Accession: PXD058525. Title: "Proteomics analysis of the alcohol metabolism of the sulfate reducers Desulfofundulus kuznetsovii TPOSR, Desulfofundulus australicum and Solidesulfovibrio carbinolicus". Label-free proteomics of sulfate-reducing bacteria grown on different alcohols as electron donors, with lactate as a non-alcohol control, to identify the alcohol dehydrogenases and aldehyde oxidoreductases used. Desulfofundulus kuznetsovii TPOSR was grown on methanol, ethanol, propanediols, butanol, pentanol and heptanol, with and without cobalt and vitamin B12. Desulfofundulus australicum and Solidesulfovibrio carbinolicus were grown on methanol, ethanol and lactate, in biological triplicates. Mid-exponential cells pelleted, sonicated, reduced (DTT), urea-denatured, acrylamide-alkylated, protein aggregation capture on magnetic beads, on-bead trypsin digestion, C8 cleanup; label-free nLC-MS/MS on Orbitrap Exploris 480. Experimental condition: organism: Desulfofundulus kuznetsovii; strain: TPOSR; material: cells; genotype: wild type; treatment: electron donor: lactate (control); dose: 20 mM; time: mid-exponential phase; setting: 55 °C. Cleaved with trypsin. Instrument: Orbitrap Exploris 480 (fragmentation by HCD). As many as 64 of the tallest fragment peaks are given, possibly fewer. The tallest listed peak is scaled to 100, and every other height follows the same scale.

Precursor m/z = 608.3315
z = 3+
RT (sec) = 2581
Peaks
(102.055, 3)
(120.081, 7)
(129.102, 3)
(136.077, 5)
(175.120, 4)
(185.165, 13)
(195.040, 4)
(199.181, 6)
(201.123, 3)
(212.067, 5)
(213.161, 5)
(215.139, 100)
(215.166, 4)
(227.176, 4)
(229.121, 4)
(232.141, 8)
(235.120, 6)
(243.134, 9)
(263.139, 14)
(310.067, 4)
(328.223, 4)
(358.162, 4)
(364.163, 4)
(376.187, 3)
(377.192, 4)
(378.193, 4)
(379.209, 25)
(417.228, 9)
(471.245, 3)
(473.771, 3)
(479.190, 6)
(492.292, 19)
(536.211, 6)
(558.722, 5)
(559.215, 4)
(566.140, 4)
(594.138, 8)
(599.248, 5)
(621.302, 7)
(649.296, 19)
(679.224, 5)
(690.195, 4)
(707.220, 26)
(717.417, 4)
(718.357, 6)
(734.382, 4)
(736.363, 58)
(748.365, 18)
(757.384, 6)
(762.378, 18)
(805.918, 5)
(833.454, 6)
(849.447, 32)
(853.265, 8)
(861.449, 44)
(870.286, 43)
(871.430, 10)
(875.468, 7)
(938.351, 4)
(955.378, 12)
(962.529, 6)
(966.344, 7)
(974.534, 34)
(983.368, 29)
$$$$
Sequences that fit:
* VIPHEDGILLEDIFGR: medium, 70%
* VIPHEDGLLLEDIFGR: very low, 25%
I/L variants: identical fragment masses.
Peaks accounted for for the leading candidate:
  102.055 immonium E
  120.081 immonium F
  175.120 y_1
  185.165 a_2
  213.161 b_2
  232.141 y_2
  358.162 int LED
  364.163 int PHE
  376.187 int DIF
  379.209 y_3
  471.245 int LLED
  479.190 int PHED
  492.292 y_4
  536.211 int PHEDG
  649.296 int PHEDGI
  718.357 y_6-H2O
  736.363 y_6
  748.365 b_7
  757.384 y_13²⁺
  805.918 y_14²⁺
  833.454 a_8
  849.447 y_7
  861.449 b_8
  962.529 y_8
  974.534 b_9